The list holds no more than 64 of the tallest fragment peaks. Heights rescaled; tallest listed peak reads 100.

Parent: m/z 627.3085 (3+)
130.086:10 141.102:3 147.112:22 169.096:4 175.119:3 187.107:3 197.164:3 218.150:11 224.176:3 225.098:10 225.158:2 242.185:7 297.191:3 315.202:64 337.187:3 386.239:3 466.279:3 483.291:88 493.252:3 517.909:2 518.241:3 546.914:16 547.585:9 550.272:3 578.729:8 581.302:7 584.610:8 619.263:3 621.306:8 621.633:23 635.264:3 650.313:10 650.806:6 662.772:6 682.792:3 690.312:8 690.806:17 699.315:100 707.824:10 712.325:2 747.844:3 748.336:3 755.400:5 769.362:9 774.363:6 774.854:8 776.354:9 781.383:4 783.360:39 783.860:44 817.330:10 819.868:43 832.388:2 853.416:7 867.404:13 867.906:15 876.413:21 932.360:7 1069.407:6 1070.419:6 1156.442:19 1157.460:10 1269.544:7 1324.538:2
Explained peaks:
147.112: y1
218.150: y2
315.202: y3
386.239: y4
483.291: y5
550.272: y10++
650.313: y12++
707.824: y13++
776.354: y14++
517.909: y14+++
819.868: y15++
546.914: y15+++
876.413: y16++
584.610: y16+++
242.185: b2
466.279: b4
581.302: b5
781.383: b7
699.315: b12++
747.844: b13++
783.360: b14++
867.404: b16++
130.086: y1-NH3
297.191: y3-H2O
867.906: y16-NH3++
224.176: b2-H2O
225.158: b2-NH3
690.312: b12-H2O++
690.806: b12-NH3++
774.363: b14-H2O++
774.854: b14-NH3++
621.306: precursor-H2O+++
621.633: precursor-NH3+++
141.102: int. PA-CO
169.096: int. PA
225.098: int. SH
337.187: int. PAPA
518.241: y14+++ iso1
783.860: b14++ iso1
Sequence: KLSHDAESEREDPAPAK
Chance of being right: 0.99
Mods: none
Monoisotopic mass: 1878.9072 Da
Error: -1.9 ppm
Protein match: Ras-responsive element-binding protein 1 (RREB1, Q92766)
Residues: 173-189
Taxon: Homo sapiens

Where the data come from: The sample was sourced from Homo sapiens. Method development for a DNA pull-down combined with on-bead digestion and dimethyl labeling or label-free LC-MS/MS quantification to identify transcription factors binding specific DNA motifs. Pull-down conditions (digestion, detergent, extract and DNA amounts) are optimised with an SP1 motif, then applied to GATA1, RUNX1 and SP1 motifs in K562 cells, primary foreskin fibroblasts and PBMCs, alongside deep nuclear proteomes of K562 and PBMCs. Peptides were generated by digestion with trypsin. Fragmentation by HCD.